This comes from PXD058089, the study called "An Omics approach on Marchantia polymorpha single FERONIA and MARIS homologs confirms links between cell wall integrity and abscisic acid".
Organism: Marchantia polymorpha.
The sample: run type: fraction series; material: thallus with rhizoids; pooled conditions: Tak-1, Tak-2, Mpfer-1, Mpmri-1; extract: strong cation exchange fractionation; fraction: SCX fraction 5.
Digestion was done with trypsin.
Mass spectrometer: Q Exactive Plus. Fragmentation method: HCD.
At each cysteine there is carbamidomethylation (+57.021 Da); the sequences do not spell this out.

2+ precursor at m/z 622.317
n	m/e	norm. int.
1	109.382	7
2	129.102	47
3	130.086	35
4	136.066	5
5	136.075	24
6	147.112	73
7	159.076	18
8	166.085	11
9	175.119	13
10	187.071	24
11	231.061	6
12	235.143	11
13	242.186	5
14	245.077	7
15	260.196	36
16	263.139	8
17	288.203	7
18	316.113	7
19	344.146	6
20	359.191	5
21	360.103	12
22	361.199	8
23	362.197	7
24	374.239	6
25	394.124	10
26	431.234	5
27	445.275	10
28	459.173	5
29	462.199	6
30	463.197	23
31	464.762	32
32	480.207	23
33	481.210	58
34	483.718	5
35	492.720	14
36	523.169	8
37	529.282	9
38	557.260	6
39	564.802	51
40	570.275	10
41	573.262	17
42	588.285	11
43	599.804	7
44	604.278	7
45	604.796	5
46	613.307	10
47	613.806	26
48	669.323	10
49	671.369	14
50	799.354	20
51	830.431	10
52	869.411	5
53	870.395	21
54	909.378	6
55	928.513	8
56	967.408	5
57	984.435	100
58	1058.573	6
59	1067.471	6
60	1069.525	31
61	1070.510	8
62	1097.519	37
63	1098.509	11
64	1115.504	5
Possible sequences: {"DAETRPEANIK": "99%"}
Chemical formula: C51H86N16O20
Intensity explained: 63%
Bonds covered: 8 of 10
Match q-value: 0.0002
Protein: Uncharacterized protein (Mp_1g01930, A0AAF6AKJ1)
Organism: Marchantia polymorpha
Measured neutral mass: 1242.619 Da
Annotation: {"129.10": "y_1-H2O", "130.09": "y_1-NH3", "147.11": "y_1", "159.08": "a_2", "187.07": "b_2", "242.19": "y_2-H2O", "260.20": "y_2", "316.11": "b_3", "374.24": "y_3", "445.28": "y_4", "464.76": "y_8++", "483.72": "b_9-H2O++", "492.72": "b_9++", "529.28": "y_9++", "564.80": "y_10++", "573.26": "b_5", "613.31": "prec-H2O++", "613.81": "prec-NH3++", "671.37": "y_6", "799.35": "b_7", "870.40": "b_8", "928.51": "y_8", "967.41": "b_9-NH3", "984.44": "b_9", "1069.53": "a_10", "1097.52": "b_10"}